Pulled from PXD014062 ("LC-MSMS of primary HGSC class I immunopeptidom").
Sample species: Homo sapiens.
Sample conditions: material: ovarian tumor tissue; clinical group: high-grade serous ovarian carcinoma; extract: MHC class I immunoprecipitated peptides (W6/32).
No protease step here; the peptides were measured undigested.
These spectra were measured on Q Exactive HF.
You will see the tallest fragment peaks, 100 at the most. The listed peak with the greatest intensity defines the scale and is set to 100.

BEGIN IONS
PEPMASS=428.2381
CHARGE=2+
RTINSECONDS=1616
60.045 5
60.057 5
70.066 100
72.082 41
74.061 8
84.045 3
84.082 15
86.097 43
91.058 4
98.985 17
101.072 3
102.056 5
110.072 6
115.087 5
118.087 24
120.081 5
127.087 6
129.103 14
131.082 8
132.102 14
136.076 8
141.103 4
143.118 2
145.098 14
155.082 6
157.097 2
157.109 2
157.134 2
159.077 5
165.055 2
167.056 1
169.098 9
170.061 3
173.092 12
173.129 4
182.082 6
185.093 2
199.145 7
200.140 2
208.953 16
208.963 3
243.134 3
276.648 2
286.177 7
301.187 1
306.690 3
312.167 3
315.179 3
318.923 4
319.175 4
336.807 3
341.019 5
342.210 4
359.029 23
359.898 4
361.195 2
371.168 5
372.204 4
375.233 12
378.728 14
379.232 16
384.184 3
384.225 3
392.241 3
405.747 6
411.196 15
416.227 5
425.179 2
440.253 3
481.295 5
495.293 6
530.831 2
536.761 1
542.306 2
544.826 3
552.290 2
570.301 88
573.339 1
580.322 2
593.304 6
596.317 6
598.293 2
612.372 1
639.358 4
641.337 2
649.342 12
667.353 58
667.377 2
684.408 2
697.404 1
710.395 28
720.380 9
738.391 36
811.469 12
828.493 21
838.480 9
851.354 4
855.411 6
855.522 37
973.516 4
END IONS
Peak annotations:
m/z 70.066: imm P
m/z 570.301: b6
m/z 667.353: b7
m/z 72.082: imm V
m/z 738.391: b8
m/z 710.395: a8
m/z 118.087: y1
m/z 649.342: b7-H2O
m/z 169.098: int PA
m/z 720.380: b8-H2O
m/z 131.082: a2
m/z 74.061: imm T
m/z 286.177: y3
m/z 155.082: int PG
m/z 127.087: int PG-CO
m/z 159.077: b2
m/z 60.045: a1
m/z 416.227: b4
m/z 639.358: a7
m/z 141.103: int PA-CO
m/z 440.253: y5
m/z 315.179: b3
m/z 542.306: a6
m/z 276.648: b6-H2O^2
m/z 552.290: b6-H2O
m/z 697.404: y7
Candidates:
1. SARTPGPAV, 99%
Mods: none
Chemical formula: C36H62N12O12
Monoisotopic mass: 854.4610 Da
Precursor mass error: +0.7 ppm
Explained intensity: 49%
Bond coverage: 6 of 8
Protein: Cytochrome c oxidase subunit 5A, mitochondrial (COX5A, P20674)
Protein positions: 25-33
Species: Homo sapiens
Neutral mass: 854.462 Da
Residues the ladder does not order: S1-A2, P5-G6